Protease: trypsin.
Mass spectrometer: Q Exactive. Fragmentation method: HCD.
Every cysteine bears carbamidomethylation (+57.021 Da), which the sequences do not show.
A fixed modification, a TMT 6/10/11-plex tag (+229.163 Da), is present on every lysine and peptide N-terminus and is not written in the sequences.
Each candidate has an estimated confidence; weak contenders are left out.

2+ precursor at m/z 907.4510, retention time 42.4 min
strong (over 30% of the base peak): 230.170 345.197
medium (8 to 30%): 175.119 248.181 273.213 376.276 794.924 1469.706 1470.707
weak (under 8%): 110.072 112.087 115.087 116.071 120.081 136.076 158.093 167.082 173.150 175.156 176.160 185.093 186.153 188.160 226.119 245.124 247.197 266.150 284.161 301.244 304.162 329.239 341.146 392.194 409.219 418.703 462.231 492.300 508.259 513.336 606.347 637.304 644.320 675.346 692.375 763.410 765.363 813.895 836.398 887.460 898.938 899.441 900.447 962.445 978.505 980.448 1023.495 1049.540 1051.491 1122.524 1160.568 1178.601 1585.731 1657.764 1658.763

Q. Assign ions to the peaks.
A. {"imm R-NH3": 112.087, "imm F": 120.081, "imm Y": 136.076, "y1-NH3": 158.093, "internal PS-H2O": 167.082, "y1": 175.119, "internal PS": 185.093, "cleaved tag": 230.170, "y2-NH3": 245.124, "internal PSV-H2O": 266.150, "internal PSV": 284.161, "b1": 345.197, "y3-NH3": 392.194, "y3": 409.219, "b2": 508.259, "b3": 637.304, "y6-NH3": 675.346, "y6": 692.375, "y7": 763.410, "b4": 765.363, "b5": 836.398, "prec-NH3 2+": 898.938, "prec-NH3 2+ isotope": 899.441, "b7-H2O": 962.445, "y10": 978.505, "b7": 980.448, "a8": 1023.495, "y11": 1049.540, "b8": 1051.491, "b9": 1122.524, "y12-NH3": 1160.568, "y14": 1469.706, "y14 isotope": 1470.707}

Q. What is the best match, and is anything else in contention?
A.
1. DYEQAGSAAPSVFSR - 99%